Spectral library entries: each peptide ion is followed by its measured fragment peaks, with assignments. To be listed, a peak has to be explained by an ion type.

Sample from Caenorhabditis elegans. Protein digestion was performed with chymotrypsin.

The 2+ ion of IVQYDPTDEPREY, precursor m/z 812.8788
136.0754	2	Y immonium
185.1646	26	a2
200.1389	3	int(VQ-CO)
213.1595	14	b2
228.1335	8	int(VQ)
292.1292	2	int(QY)
296.1236	3	int(DPT-H2O)
314.1343	4	int(DPT)
341.2184	13	b3
407.1554	7	int(QYD)
443.1771	2	int(PTDE)
450.1964	2	y3-NH3
547.2502	7	y4-NH3
564.2782	48	y4
675.3112	4	y5-H2O
693.3213	22	y5
808.3478	7	y6
909.3945	8	y7
988.4384	3	y8-H2O
989.4303	6	y8-NH3
1006.4489	100	y8
1121.4762	14	y9
1284.5382	12	y10
1395.5741	5	y11-NH3
1412.6044	2	y11
Match probability: 99%

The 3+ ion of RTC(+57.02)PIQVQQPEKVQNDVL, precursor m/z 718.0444
227.1027	9	int(PE)
228.1345	15	int(QV)
231.1706	6	y2
257.1248	7	int(QQ)
355.1982	19	int(PEK)
358.1356	5	int(QND)
418.1874	33	b3
454.2665	14	int(PEKV)
457.2047	7	int(VQND)
582.3258	9	int(PEKVQ)
600.3293	55	a5
628.3248	60	b5
728.3882	16	a6
756.3839	100	b6
827.4576	33	a7
855.4523	51	b7
955.5143	12	a8
983.5096	37	b8
1041.5582	20	y9
1083.5751	30	a9
1094.5422	5	b9-NH3
1111.5680	60	b9
1337.6648	13	b11
1546.8181	9	b13-H2O
1564.8292	13	b13
1692.8882	6	b14
1904.9354	7	b16-NH3
1921.9583	31	b16
Match probability: 99%

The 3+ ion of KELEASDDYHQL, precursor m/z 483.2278
136.0758	31	Y immonium
203.0665	31	int(SD)
240.1345	50	b2-H2O
242.1502	36	y2-H2O
260.1609	21	y2
266.1252	48	int(HQ)
301.1300	85	int(YH)
353.2189	26	b3-H2O
371.2292	60	b3
397.2197	79	y3
416.1569	53	int(DYH)
429.1884	34	int(YHQ)
500.2723	100	b4
531.1842	36	int(DDYH)
543.2569	31	y4-NH3
543.3138	18	a5
544.2153	29	int(DYHQ)
553.2982	30	b5-H2O
560.2834	45	y4
571.3088	74	b5
640.3306	16	b6-H2O
675.3098	49	y5
790.3365	34	y6
Match probability: 99%